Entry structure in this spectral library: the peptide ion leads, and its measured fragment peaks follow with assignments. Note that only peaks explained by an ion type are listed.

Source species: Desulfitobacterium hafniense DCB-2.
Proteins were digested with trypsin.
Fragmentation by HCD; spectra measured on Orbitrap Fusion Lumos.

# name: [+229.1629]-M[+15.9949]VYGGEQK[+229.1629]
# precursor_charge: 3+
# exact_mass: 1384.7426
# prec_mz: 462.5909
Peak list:
101.071 ... 5% imm(Q)
102.055 ... 22% imm(E)
115.051 ... 6% int GG
136.076 ... 90% imm(Y)
159.077 ... 8% int GE-CO
187.072 ... 11% int GE
230.171 ... 56% tag ion
244.094 ... 6% int GGE
244.159 ... 12% y2-NH3(2+)
358.267 ... 4% y1-H2O
376.278 ... 100% y1
377.208 ... 72% b1
412.278 ... 26% b2-CH4SO
448.281 ... 22% a2
476.276 ... 73% b2
486.327 ... 6% y2-H2O
487.310 ... 53% y2-NH3
504.337 ... 49% y2
575.342 ... 17% b3-CH4SO
611.345 ... 4% a3
615.368 ... 5% y3-H2O
632.363 ... 20% b4-CH4SO
639.340 ... 12% b3
689.385 ... 23% b5-CH4SO
696.361 ... 13% b4
729.411 ... 4% y5-H2O
730.396 ... 4% y5-NH3
747.423 ... 13% y5
753.383 ... 17% b5
818.427 ... 6% b6-CH4SO
P(correct): 99%

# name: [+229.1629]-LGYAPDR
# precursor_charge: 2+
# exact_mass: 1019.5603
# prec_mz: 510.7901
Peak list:
112.088 ... 5% imm(R-NH3)
136.077 ... 9% imm(Y)
157.109 ... 2% y1-H2O
158.093 ... 11% y1-NH3
175.120 ... 100% y1
185.093 ... 4% int PD-CO
193.098 ... 4% int GY-CO
213.088 ... 13% int PD
221.093 ... 4% int GY
230.172 ... 54% tag ion
273.121 ... 11% y2-NH3
284.126 ... 3% int APD
292.131 ... 2% int GYA
315.261 ... 15% a1
343.257 ... 15% b1
370.174 ... 47% y3-NH3
387.201 ... 12% y3
400.278 ... 23% b2
441.212 ... 9% y4-NH3
458.238 ... 7% y4
501.785 ... 3% parent-H2O(2+)
535.348 ... 28% a3
563.343 ... 59% b3
606.385 ... 16% a4
621.303 ... 5% y5
634.380 ... 52% b4
661.298 ... 2% y6-NH3
678.324 ... 32% y6
846.460 ... 24% b6
P(correct): 98%

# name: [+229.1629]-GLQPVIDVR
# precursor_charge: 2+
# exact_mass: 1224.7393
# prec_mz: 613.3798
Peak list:
158.093 ... 6% y1-NH3
175.120 ... 27% y1
230.171 ... 76% tag ion
257.162 ... 8% y2-NH3
274.188 ... 100% y2
287.193 ... 9% b1
372.283 ... 11% a2
400.278 ... 22% b2
425.242 ... 6% int PVID
500.342 ... 10% a3
528.337 ... 37% b3
696.464 ... 7% a5
698.422 ... 6% y6
724.459 ... 8% b5
952.570 ... 22% b7
P(correct): 99%